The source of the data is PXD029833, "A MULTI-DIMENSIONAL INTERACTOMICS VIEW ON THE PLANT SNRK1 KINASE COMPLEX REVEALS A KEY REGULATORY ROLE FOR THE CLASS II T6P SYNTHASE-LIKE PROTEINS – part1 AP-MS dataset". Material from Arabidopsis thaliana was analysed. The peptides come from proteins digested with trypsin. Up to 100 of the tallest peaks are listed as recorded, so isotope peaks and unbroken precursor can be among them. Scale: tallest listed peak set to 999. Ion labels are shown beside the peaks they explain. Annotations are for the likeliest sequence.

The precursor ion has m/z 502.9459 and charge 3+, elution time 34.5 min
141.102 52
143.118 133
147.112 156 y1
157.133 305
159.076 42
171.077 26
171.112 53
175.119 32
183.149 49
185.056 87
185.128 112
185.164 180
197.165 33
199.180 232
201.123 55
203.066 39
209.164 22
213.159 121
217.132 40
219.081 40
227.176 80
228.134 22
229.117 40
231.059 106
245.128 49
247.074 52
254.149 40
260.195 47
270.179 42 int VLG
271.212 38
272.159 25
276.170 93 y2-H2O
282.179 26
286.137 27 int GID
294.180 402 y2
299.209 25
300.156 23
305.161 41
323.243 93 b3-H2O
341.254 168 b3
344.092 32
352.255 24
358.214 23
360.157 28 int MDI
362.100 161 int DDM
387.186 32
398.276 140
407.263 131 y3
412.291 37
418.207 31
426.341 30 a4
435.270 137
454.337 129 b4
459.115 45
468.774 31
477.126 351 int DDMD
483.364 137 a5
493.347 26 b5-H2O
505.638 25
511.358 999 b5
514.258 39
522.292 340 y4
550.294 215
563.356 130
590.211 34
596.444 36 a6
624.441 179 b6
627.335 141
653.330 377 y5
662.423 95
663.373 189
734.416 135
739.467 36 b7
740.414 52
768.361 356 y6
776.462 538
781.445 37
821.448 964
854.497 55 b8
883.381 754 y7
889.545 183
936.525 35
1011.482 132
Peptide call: KLVLGIDDMDIFK
Conf.: 99%
Could also be: none
Calculated monoisotopic mass: 1505.8164 Da
Precursor error: -0.3 ppm
Intensity explained: 47%
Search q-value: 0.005
Measured neutral mass: 1505.816 Da
Order not fixed by the main ion series: K1-V3